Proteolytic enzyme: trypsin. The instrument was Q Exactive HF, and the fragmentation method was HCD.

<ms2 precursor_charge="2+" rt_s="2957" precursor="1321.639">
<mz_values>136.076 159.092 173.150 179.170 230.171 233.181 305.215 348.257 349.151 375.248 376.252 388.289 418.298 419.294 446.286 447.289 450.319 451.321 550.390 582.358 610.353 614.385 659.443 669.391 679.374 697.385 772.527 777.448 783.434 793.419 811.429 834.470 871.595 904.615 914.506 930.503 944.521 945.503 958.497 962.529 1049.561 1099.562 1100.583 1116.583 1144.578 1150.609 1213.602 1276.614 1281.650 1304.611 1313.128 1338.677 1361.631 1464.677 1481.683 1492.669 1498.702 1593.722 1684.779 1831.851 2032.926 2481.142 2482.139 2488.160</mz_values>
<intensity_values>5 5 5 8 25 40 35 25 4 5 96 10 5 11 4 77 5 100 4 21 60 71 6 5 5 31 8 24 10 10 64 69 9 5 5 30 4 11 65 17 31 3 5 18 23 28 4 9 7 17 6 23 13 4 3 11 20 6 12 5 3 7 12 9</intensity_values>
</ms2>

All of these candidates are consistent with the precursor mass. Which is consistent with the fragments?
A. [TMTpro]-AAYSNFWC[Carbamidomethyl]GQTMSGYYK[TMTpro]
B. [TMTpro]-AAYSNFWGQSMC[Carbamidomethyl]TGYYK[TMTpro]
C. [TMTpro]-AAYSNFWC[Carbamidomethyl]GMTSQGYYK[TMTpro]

C, that is, [TMTpro]-AAYSNFWC[Carbamidomethyl]GMTSQGYYK[TMTpro]. Count of matched b and y ions: 19 for A, 15 for B and 24 for C.

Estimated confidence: near certain, 99%
Ion assignments: {"136.076": "imm. Y", "159.092": "imm. W", "305.215": "intact tag", "348.257": "a1", "349.151": "int SNF", "376.252": "b1", "419.294": "a2", "447.289": "b2", "451.321": "y1", "582.358": "a3", "610.353": "b3", "614.385": "y2", "669.391": "a4", "679.374": "b4-H2O", "697.385": "b4", "777.448": "y3", "783.434": "a5", "793.419": "b5-H2O", "811.429": "b5", "834.470": "y4", "930.503": "a6", "945.503": "y5-NH3", "958.497": "b6", "962.529": "y5", "1049.561": "y6", "1116.583": "a7", "1144.578": "b7", "1150.609": "y7", "1276.614": "a8", "1281.650": "y8", "1304.611": "b8", "1313.128": "precursor-NH3^2", "1338.677": "y9", "1361.631": "b9", "1464.677": "a10", "1481.683": "y10-NH3", "1492.669": "b10", "1498.702": "y10", "1593.722": "b11", "1684.779": "y11", "1831.851": "y12", "2032.926": "y14"}